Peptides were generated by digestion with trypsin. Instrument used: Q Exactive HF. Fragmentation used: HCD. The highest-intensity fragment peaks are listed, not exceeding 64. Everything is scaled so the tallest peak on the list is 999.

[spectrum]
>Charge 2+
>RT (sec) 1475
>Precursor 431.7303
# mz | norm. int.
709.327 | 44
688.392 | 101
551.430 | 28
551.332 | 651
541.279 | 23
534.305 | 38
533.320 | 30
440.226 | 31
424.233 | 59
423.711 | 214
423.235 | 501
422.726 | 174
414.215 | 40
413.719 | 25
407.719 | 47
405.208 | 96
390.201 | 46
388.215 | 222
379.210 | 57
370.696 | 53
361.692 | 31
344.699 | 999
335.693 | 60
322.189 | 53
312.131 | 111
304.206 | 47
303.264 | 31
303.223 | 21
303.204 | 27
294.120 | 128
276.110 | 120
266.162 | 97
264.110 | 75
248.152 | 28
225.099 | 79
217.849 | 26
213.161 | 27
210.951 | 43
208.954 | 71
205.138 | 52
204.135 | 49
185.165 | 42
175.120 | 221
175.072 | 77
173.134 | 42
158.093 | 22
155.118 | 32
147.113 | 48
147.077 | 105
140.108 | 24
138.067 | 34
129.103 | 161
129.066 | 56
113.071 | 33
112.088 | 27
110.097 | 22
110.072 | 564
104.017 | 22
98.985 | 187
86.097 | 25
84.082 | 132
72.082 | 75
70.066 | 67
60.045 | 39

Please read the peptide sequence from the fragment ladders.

The precursor sits at m/z 431.7303 with charge 2+, so the neutral mass is 861.446 Da.

Reading from the C-terminal end, the y series starts at water plus a proton (19.018):
y1 175.120: +156.102 = R
y2 322.189: +147.069 = F
y3 423.235: +101.046 = T
y4 551.332: +128.097 = K
y5 688.392: +137.060 = H
What is left from the last y ion to MH+: 174.06 = a gap that could be A + C, or S + S

From the N-terminus, the b series, with one proton (1.007) as its origin:
b2 175.072: +174.065 = a gap that could be A + C, or S + S
b3 312.131: +137.059 = H
b4 440.226: +128.095 = K
b5 541.279: +101.053 = T
From the end of the b ladder to the whole peptide (MH+, less water): 303.16 = a gap that could be F + R

What the steps support is <174.065>HKTFR; they leave the rest open.

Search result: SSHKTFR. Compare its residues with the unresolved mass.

174.065 Da is SS, whose residues add up to 174.064.
Total: 861.446 Da calculated, 861.446 Da from the precursor.

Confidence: firm, 99%
Fragment annotation:
* 60.05 = a1
* 84.08 = immonium K-17
* 110.07 = immonium H
* 112.09 = immonium R-17
* 147.08 = a2
* 158.09 = y1-17
* 175.07 = b2
* 175.12 = y1
* 225.10 = int(SH)
* 266.16 = int(HK)
* 294.12 = b3-18
* 312.13 = b3
* 322.19 = y2
* 335.69 = y5-18(2+)
* 344.70 = y5(2+)
* 379.21 = y6-18(2+)
* 388.22 = y6(2+)
* 422.73 = p-18(2+)
* 423.24 = y3
* 440.23 = b4
* 533.32 = y4-18
* 534.31 = y4-17
* 541.28 = b5
* 551.33 = y4
* 688.39 = y5